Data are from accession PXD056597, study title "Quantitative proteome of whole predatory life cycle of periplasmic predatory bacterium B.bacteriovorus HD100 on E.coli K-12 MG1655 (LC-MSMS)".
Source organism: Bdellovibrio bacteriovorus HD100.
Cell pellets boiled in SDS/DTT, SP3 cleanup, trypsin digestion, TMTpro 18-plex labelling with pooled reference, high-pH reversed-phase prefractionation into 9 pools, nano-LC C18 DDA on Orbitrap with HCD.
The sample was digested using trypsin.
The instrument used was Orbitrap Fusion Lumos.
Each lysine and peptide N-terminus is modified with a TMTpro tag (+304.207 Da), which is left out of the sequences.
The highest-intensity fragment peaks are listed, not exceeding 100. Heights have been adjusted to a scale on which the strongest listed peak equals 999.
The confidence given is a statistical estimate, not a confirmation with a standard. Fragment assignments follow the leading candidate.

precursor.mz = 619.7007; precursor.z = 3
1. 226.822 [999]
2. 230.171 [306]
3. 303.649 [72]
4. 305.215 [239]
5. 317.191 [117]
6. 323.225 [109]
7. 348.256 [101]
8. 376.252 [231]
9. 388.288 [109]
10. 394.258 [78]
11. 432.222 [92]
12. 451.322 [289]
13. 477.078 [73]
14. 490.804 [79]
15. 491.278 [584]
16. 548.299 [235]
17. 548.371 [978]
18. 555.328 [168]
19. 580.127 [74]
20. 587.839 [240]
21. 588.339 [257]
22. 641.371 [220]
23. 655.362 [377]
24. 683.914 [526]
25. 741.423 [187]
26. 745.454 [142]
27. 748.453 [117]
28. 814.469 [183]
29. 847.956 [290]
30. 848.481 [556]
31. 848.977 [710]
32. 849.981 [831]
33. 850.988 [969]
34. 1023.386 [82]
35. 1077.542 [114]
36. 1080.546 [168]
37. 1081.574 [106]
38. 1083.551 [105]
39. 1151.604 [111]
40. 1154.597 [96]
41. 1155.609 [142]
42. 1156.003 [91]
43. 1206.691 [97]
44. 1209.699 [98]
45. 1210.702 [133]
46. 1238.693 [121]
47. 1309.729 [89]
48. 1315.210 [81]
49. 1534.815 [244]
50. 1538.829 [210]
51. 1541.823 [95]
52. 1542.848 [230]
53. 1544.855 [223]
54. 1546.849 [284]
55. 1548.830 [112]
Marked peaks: 305.215 (intact tag), 348.256 (a1), 376.252 (b1), 451.322 (y1), 490.804 (b4(2+)), 491.278 (b2), 548.299 (b3), 548.371 (y2), 555.328 (b5(2+)), 655.362 (b7(2+)), 683.914 (y7(2+)), 741.423 (y8(2+)), 748.453 (y4), 1238.693 (b6), 1309.729 (b7)
Leading candidate: ADGKEEAPK (99%)
Precursor error: -1.2 ppm
Share of listed intensity explained: 32%
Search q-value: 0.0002
Protein's organism: Bdellovibrio bacteriovorus